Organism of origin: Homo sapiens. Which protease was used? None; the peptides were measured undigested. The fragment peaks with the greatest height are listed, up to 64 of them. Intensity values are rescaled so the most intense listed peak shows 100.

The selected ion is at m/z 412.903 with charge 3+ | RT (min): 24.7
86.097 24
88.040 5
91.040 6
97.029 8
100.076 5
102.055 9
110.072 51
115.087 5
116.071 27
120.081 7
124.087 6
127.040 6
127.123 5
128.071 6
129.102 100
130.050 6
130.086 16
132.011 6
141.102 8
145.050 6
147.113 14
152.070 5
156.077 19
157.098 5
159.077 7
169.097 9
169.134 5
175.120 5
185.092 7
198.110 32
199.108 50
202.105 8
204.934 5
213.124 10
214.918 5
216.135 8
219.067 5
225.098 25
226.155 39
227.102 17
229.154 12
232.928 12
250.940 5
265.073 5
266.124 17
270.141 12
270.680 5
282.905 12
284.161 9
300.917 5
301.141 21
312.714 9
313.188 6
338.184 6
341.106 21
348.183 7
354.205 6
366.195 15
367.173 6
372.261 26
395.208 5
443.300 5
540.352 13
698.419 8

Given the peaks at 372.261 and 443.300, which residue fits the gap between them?
A gap of 71.039 fits alanine (A), residue mass 71.037.

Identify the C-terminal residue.
K = lysine.

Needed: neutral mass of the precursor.
The calculation (m/z − 1.00728) × 3 returns 1235.687 Da.

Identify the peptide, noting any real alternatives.
PEPSKSAPAPKK
Est. probability: 99%

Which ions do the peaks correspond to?
102.055 [Imm-E], 129.102 [y1-H2O], 130.086 [y1-NH3], 147.113 [y1], 199.108 [a2], 227.102 [b2], 270.141 [b5^2], 270.680 [y5^2], 372.261 [y3], 443.300 [y4], 540.352 [y5], 698.419 [y7]

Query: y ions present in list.
y1, y3, y4, y5 and y7.

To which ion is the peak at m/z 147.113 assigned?
Peak m/z 147.113 -> y1: the last residue (K), charge 1+.